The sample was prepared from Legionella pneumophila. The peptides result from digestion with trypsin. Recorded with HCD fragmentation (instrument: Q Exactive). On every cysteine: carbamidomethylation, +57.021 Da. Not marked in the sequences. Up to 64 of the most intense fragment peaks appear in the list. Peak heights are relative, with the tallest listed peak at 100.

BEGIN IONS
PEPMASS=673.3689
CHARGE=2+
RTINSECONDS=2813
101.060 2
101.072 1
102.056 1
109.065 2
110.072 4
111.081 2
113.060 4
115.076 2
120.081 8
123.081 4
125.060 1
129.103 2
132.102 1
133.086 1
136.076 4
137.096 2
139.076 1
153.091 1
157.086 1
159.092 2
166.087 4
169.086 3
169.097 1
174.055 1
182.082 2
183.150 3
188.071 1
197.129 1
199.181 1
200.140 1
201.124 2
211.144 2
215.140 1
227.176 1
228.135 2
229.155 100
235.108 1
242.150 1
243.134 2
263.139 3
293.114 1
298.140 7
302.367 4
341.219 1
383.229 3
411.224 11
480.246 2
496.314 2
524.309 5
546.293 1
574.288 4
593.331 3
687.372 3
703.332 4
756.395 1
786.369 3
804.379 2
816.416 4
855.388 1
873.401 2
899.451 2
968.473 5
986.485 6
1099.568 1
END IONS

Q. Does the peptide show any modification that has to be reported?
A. Modifications to report: none.

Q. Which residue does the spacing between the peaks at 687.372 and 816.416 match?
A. The two peaks differ by 129.044; this matches glutamate (E), residue mass 129.043.

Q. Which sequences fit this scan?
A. IPAEIYETSIPL (confidence 99%)

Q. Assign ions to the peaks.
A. y1 +L = 132.102; y2 +P = 229.155; b2 +IP = 211.144; b4 +AE = 411.224; b5 +I = 524.309; b6 +Y = 687.372; b7 +E = 816.416; b8-H2O = 899.451; b9-H2O = 986.485; b10-H2O = 1099.568; a2 = 183.150; a4 = 383.229; a5 = 496.314; int. PA = 169.097; int. SI = 201.124; int. EI-CO = 215.140; int. EI = 243.134; int. YE = 293.114; int. PAE = 298.140; int. PAEIY = 574.288; int. PAEIYE = 703.332; immonium E = 102.056; immonium Y = 136.076

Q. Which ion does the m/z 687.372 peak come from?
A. That's b6 at m/z 687.372, in other words the first 6 residues (IPAEIY), charge 1+.

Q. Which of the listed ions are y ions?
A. y1 and y2.